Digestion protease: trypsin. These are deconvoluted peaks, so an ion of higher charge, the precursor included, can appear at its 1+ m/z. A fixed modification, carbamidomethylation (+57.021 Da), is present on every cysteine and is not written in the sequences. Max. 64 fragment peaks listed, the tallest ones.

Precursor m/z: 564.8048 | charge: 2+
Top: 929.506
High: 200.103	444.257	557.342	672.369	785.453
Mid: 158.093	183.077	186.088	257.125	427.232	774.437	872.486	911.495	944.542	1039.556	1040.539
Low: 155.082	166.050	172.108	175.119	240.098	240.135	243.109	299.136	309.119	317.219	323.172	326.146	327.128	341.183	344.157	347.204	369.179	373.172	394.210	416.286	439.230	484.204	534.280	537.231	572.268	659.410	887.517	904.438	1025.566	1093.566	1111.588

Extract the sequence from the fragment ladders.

The precursor, m/z 564.8048 with charge state 2+, has neutral mass 1127.595 Da.

We read the y series from the C-terminus, starting from water plus a proton (19.018):
y1 175.119: +156.101 = R
y3 347.204: +172.085 = perhaps A + T (order unknown)
y4 444.257: +97.053 = P
y5 557.342: +113.085 = L/I
y6 672.369: +115.027 = D
y7 785.453: +113.084 = L/I
y8 872.486: +87.033 = S
y9 929.506: +57.020 = G
Difference between MH+ and the last y ion: 199.10 = perhaps A + Q (order unknown)

b series | from N-terminus | start H+ (1.007):
b2 200.103: +199.096 = perhaps A + Q (order unknown)
b3 257.125: +57.022 = G
b4 344.157: +87.032 = S
b6 572.268: +228.111 = perhaps D + L/I, or E + V, or M + P (order unknown)

Combined: {199.096}GSLDLP{172.085}R. These steps give only the mass of each gap. L = Leu or Ile.

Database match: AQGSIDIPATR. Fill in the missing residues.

AQ weighs 199.096, for the gap of 199.096.
AT weighs 172.085, for the gap of 172.085.
Total: 1127.593 Da calculated, 1127.595 Da from the precursor.

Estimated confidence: high
Annotated peaks:
m/z 175.12: y1
m/z 347.20: y3
m/z 444.26: y4
m/z 557.34: y5
m/z 672.37: y6
m/z 785.45: y7
m/z 872.49: y8
m/z 929.51: y9
m/z 200.10: b2
m/z 257.13: b3
m/z 344.16: b4
m/z 572.27: b6
m/z 158.09: y1-NH3
m/z 427.23: y4-NH3
m/z 911.50: y9-H2O
m/z 1039.56: y10-H2O
m/z 1040.54: y10-NH3
m/z 183.08: b2-NH3
m/z 240.10: b3-NH3
m/z 326.15: b4-H2O
m/z 327.13: b4-NH3
m/z 439.23: b5-H2O
m/z 172.11: a2
m/z 186.09: internal-QG
m/z 373.17: internal-GSID